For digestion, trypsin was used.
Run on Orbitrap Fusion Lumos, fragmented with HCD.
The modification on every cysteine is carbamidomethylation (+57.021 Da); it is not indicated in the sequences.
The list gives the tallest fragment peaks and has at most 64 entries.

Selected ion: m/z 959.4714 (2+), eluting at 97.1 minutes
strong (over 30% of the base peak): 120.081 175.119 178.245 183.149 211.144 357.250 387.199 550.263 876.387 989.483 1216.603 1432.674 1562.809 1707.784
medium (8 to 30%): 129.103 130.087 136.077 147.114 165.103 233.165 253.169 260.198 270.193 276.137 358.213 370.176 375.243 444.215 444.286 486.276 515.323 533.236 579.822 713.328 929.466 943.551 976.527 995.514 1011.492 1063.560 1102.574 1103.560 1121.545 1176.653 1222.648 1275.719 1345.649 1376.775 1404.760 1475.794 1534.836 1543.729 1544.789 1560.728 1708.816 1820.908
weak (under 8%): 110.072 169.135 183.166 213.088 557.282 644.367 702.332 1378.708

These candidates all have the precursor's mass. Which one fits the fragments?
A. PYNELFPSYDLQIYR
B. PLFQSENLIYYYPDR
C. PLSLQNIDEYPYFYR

B.

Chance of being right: 99%
Assignments: y1 at 175.119, y3 at 387.199, y4 at 550.263, y5 at 713.328, y6 at 876.387, y7 at 989.483, y8 at 1102.574, y9 at 1216.603, y10 at 1345.649, y11 at 1432.674, y12 at 1560.728, y13 at 1707.784, y14 at 1820.908, b2 at 211.144, b3 at 358.213, b4 at 486.276, b6 at 702.332, b8 at 929.466, y3-NH3 at 370.176, y4-NH3 at 533.236, y12-NH3 at 1543.729, a2 at 183.149, internal-PD at 213.088, internal-FQ at 276.137, imm(F) at 120.081, imm(Y) at 136.077